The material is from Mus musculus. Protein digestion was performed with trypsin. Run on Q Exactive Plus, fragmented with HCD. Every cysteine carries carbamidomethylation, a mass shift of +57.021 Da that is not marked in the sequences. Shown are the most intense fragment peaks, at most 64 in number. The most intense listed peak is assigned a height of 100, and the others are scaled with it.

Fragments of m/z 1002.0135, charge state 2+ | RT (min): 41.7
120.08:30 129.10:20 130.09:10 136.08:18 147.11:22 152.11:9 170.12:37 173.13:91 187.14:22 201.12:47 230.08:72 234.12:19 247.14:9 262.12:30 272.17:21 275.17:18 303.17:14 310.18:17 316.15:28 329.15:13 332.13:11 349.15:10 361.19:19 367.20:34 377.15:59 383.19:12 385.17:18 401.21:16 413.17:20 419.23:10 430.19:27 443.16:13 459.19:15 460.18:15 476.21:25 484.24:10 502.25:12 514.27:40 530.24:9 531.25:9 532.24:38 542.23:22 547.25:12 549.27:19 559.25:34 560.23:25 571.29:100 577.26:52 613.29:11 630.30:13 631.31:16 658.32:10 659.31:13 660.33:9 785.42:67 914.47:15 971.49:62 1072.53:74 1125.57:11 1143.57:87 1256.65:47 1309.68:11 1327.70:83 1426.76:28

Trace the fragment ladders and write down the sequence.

With a charge of 2+, the precursor at m/z 1002.0135 amounts to 2002.012 Da as a neutral molecule.

y ions, from the C-terminus, starting at water plus a proton (19.018):
y1 147.11: +128.09 = K
y2 310.18: +163.07 = Y
y3 367.20: +57.02 = G
y4 514.27: +147.07 = F
y5 571.29: +57.02 = G
y? 785.42: +214.13 = perhaps L/I + T (order unknown)
y? 914.47: +129.05 = E
y? 971.49: +57.02 = G
y? 1072.53: +101.04 = T
y? 1143.57: +71.04 = A
y? 1256.65: +113.08 = L/I
y? 1327.70: +71.05 = A
y? 1426.76: +99.06 = V
Delta mass, final y ion to intact peptide (MH+): 576.26 = an unassigned stretch

With a proton (1.007) as the starting point, the b ladder from the N-terminus reads:
b2 201.12: +200.11 = perhaps L/I + S, or T + V (order unknown)
b3 316.15: +115.03 = D
b4 430.19: +114.04 = N
b5 577.26: +147.07 = F

So far the sequence reads [200.11 Da]DNFVALATGE[214.13 Da]GFGYK, with masses in place of the unread parts. Mass does not tell L from I, so L stands for either.

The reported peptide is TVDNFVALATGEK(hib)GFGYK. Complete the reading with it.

TV weighs 200.116, for the gap of 200.11.
K(hib) weighs 214.132, for the gap of 214.13.
The whole peptide comes to 2002.005 Da, against 2002.012 measured.

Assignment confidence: probable, 90%
Annotated peaks: {"F immonium": 120.08, "y1-H2O": 129.10, "y1-NH3": 130.09, "Y immonium": 136.08, "y1": 147.11, "a2": 173.13, "b2": 201.12, "int(DN)": 230.08, "int(NF-CO)": 234.12, "int(FV)": 247.14, "int(NF)": 262.12, "y2": 310.18, "b3": 316.15, "int(VDN)": 329.15, "int(NFV)": 361.19, "y3": 367.20, "int(DNF)": 377.15, "int(GEK(hib)-H2O)": 383.19, "int(GEK(hib))": 401.21, "b4-NH3": 413.17, "int(K(hib)GF)": 419.23, "b4": 430.19, "y4": 514.27, "a5": 549.27, "b5-H2O": 559.25, "b5-NH3": 560.23, "y5": 571.29, "b5": 577.26, "b6-H2O": 658.32, "b6-NH3": 659.31, "y6": 785.42, "y7": 914.47, "y8": 971.49, "y9": 1072.53, "y10-H2O": 1125.57, "y10": 1143.57, "y11": 1256.65, "y12-H2O": 1309.68, "y12": 1327.70, "y13": 1426.76}